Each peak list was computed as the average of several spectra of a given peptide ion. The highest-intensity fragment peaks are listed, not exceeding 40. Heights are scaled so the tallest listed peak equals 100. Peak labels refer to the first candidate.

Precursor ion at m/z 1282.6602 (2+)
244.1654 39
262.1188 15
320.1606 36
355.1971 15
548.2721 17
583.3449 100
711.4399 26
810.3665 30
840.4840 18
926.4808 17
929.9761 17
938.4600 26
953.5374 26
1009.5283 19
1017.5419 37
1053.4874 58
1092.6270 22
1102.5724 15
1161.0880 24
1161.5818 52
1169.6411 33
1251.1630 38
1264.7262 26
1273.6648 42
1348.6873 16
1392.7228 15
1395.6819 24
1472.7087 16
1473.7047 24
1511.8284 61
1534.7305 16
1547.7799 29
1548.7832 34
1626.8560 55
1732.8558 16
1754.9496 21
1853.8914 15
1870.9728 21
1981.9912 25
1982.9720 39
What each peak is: 244.1654 = y2+, 583.3449 = y5+, 711.4399 = y6+, 840.4840 = y7+, 1169.6411 = y10+, 1511.8284 = y14+, 1626.8560 = y15+, 1754.9496 = y16+, 320.1606 = b3+, 548.2721 = b5+, 810.3665 = b7+, 938.4600 = b8+, 1053.4874 = b9+, 1395.6819 = b13+, 1853.8914 = b17+, 1981.9912 = b18+, 1161.0880 = b21++, 355.1971 = y3-H2O+, 1264.7262 = y11-H2O+, 926.4808 = y17-H2O++, 1273.6648 = p-H2O++, 1161.5818 = b21++ isotope, 1982.9720 = b18+ isotope
Peptide matches:
1) YGVVEFDKN[Deamidated]GTAISLEEKPLEPK (confidence 90%)
Mods: deamidation on N9 | Monoisotopic mass: 2563.3058 Da | Species: Escherichia coli | Order taken from the database: Y1-V3, V4-E5, F6-D7, G10-I13, S14-E16, P19-E21, P22-K23

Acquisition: Organism of origin: Escherichia coli. The peptide ions were fragmented by HCD.